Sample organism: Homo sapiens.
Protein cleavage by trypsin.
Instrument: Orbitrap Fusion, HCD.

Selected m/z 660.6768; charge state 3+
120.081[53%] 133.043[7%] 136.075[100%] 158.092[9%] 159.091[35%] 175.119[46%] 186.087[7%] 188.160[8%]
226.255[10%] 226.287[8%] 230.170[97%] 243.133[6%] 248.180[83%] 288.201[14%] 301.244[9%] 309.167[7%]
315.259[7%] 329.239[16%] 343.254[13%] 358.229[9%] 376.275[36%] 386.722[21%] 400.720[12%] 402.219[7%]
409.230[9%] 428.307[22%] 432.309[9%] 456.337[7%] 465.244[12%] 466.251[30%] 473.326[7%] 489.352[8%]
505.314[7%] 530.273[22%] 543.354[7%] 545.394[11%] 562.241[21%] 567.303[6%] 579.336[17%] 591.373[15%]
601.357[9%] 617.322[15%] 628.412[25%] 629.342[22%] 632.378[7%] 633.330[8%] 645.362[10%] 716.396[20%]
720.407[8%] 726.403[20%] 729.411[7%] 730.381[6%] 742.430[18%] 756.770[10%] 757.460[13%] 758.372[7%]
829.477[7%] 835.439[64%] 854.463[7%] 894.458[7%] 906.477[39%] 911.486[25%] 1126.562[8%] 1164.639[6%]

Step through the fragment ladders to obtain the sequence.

The precursor, m/z 660.6768 with charge state 3+, has neutral mass 1979.009 Da.

From a start of water plus a proton (19.018), the y ions read from the C-terminal end:
y1 175.119: +156.101 = R
y3 409.230: +234.111 = a gap that fits A + Y, or F + S, or H + P (order open)
y4 466.251: +57.021 = G
y5 579.336: +113.085 = L/I
y6 726.403: +147.067 = F
y7 854.463: +128.060 = Q
y8 911.486: +57.023 = G
MH+ - last y ion: 1068.53 = a stretch of undetermined residues

b ladder (N-terminus first), start = proton (1.007):
b1 329.239: +328.232 = V with the terminal +229.16
b2 428.307: +99.068 = V
b3 591.373: +163.066 = Y
b4 720.407: +129.034 = E
b5 835.439: +115.032 = a mass that would fit D
b6 906.477: +71.038 = A
b8 1126.562: +220.085 = a gap that fits G + Y (order open)

Across the two ladders, b 906.477 to the complement of y 911.486: 163.06 = Y

Together the steps give (tmt)-VVYE<115.032>AYGQFLG<234.111>R, with each open stretch written as its mass. L stands for leucine or isoleucine, which have the same mass.

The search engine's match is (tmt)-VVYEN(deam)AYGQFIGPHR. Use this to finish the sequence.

115.032 = N(deam) (calculated 115.027)
234.111 = PH (calculated 234.112)
Calculated mass 1979.010 Da; observed 1979.009 Da.

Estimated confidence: 99%
Labelled peaks:
136.08	Y immonium
230.17	tag ion
835.44	b(5)+
120.08	F immonium
175.12	y(1)+
906.48	b(6)+
466.25	y(4)+
911.49	y(8)+
428.31	b(2)+
726.40	y(6)+
579.34	y(5)+
329.24	b(1)+
591.37	b(3)+
158.09	y(1)-NH3+
301.24	a(1)+
409.23	y(3)+
720.41	b(4)+
1126.56	b(8)+
186.09	internal-GQ
894.46	y(8)-NH3+
854.46	y(7)+